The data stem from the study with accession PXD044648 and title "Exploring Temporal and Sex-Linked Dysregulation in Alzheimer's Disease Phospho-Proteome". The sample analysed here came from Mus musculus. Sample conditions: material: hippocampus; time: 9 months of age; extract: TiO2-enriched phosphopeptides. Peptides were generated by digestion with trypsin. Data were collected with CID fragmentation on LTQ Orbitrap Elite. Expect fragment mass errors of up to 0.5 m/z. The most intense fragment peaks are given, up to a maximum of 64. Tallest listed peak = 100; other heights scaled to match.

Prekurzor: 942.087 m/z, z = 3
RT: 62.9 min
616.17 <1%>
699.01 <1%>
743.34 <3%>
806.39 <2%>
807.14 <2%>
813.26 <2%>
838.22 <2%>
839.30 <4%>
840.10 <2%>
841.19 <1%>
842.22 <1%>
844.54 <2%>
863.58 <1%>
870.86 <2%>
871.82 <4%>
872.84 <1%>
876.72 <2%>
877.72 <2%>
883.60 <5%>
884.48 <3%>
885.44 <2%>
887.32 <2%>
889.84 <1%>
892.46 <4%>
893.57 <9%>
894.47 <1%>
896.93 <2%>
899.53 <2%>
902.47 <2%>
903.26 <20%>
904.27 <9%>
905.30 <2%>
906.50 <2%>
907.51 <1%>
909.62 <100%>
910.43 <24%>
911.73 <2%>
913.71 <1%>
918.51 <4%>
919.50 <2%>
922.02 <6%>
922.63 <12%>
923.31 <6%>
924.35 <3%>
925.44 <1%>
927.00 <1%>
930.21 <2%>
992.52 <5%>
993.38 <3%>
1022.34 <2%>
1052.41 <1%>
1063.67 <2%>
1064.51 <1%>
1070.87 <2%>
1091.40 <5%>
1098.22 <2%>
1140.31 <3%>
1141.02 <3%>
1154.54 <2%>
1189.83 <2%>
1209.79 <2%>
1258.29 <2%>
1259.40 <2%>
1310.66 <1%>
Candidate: LPVHVYEVDEEADKDEDAAS[+79.9663]LGSQK
Confidence in the match: 75%
Alternative assignments: LPVHVYEVDEEADKDEDAASLGS[+79.9663]QK (25%)
Protein: Dedicator of cytokinesis protein 9 (Dock9, Q8BIK4)
Taxon: Mus musculus
Precursor neutral mass: 2823.239 Da
Fragment annotation for the first candidate:
992.52,b17(2+)
1063.67,b19(2+) +AA
893.57,b24(3+)
743.34,y8-H3PO4
1098.22,b20-H3PO4(2+)
1154.54,b21-H3PO4(2+)
909.62,precursor-H3PO4(3+)